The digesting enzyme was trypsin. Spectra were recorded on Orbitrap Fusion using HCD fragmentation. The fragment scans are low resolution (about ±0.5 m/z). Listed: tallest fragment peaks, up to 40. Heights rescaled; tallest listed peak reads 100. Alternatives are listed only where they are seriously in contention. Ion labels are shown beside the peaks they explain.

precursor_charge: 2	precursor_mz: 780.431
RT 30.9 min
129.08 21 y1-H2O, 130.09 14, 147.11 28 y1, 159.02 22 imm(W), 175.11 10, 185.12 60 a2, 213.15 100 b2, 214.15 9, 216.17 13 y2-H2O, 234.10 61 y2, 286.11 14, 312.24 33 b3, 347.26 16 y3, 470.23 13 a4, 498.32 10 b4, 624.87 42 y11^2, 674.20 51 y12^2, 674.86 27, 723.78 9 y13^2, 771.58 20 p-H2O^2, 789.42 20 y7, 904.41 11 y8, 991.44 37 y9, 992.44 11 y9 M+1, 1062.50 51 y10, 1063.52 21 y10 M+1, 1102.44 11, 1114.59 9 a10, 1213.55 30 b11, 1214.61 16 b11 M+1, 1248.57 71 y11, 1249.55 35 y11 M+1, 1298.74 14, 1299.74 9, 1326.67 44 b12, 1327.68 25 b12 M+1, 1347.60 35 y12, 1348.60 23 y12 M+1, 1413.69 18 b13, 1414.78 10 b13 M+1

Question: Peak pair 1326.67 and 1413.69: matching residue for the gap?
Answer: The residue mass of serine (S) is 87.03, which matches the gap of 87.02.

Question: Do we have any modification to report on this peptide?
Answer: None to report.

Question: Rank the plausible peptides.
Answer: LVVWASDRQSALSK
ID confidence: 0.99

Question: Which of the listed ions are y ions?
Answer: y1, y2, y3, y7, y8, y9, y10, y11, y12 and y13.